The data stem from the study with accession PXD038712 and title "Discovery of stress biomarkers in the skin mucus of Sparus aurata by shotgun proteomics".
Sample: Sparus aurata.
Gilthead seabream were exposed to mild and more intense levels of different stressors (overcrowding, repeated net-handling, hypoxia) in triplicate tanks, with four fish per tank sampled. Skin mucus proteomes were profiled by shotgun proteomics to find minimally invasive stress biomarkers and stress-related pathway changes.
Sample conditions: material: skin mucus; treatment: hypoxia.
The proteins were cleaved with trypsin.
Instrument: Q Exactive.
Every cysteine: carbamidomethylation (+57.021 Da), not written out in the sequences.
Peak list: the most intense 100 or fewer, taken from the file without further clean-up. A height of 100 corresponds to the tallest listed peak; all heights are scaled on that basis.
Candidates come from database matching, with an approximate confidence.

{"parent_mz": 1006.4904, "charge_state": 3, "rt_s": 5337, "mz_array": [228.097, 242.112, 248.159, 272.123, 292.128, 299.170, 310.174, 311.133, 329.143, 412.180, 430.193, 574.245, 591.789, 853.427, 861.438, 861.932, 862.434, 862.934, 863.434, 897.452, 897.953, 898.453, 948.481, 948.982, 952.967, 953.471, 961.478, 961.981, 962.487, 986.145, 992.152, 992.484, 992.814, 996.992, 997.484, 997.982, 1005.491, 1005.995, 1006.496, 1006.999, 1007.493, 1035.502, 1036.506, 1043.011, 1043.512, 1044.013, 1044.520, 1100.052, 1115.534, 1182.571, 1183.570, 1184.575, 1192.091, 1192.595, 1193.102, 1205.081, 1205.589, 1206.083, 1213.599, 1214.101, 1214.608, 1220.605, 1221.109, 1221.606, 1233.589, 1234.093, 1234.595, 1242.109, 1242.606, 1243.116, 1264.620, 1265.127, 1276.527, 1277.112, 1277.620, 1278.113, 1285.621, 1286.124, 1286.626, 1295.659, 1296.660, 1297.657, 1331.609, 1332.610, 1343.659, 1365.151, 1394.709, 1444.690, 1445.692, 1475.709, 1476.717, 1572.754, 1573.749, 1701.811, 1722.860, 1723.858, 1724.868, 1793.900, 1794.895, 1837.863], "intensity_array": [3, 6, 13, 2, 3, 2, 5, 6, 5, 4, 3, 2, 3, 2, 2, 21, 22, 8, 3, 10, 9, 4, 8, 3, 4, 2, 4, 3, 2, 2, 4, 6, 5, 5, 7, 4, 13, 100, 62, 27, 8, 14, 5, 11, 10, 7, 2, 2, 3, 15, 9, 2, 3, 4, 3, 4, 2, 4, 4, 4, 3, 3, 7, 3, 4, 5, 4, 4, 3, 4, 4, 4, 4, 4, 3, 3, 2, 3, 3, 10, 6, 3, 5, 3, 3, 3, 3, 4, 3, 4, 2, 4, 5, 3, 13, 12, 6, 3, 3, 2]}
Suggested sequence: TSTGTSGPSR(cit)YQAPGSSVLFSSNLRDDTK
ID confidence: very high, 99%
Next best: none in contention
Modifications: citrullination on R10; Chemical formula: C126H201N37O49; Monoisotopic mass: 3016.4374 Da; From protein: Family with sequence similarity 83 member Hb (fam83hb, A0A671UF93); Observed mass: 3016.449 Da
Matched peaks:
242.112  internal-SGP
248.159  y2
272.123  b3-H2O
292.128  internal-YQ
329.143  b4-H2O
430.193  b5-H2O
574.245  b7-H2O
591.789  y10^2
853.427  y16-NH3^2
861.438  y7
861.932  y16^2
862.434  y16^2 13C
862.934  y16^2 13C2
863.434  y16^2 13C3
897.452  y17^2
897.953  y17^2 13C
898.453  y17^2 13C2
948.481  y8
952.967  y18-NH3^2
953.471  y18-NH3^2 13C
961.478  y18^2
961.981  y18^2 13C
962.487  y18^2 13C2
1035.502  y9
1036.506  y9 13C
1043.011  y19^2
1043.512  y19^2 13C
1044.013  y19^2 13C2
1044.520  y19^2 13C3
1182.571  y10
1183.570  y10 13C
1184.575  y10 13C2
1205.081  y22-NH3^2
1205.589  y22-NH3^2 13C
1206.083  y22-NH3^2 13C2
1213.599  y22^2
1214.101  y22^2 13C
1214.608  y22^2 13C2
1233.589  y23-NH3^2
1234.093  y23-NH3^2 13C
1234.595  y23-NH3^2 13C2
1242.109  y23^2
1242.606  y23^2 13C
1243.116  y23^2 13C2
1277.112  y24-NH3^2
1277.620  y24-NH3^2 13C
1278.113  y24-NH3^2 13C2
1285.621  y24^2
1286.124  y24^2 13C
1286.626  y24^2 13C2
1295.659  y11
1296.660  y11 13C
1297.657  y11 13C2
1394.709  y12
1722.860  y16
1723.858  y16 13C
1724.868  y16 13C2
1793.900  y17
1794.895  y17 13C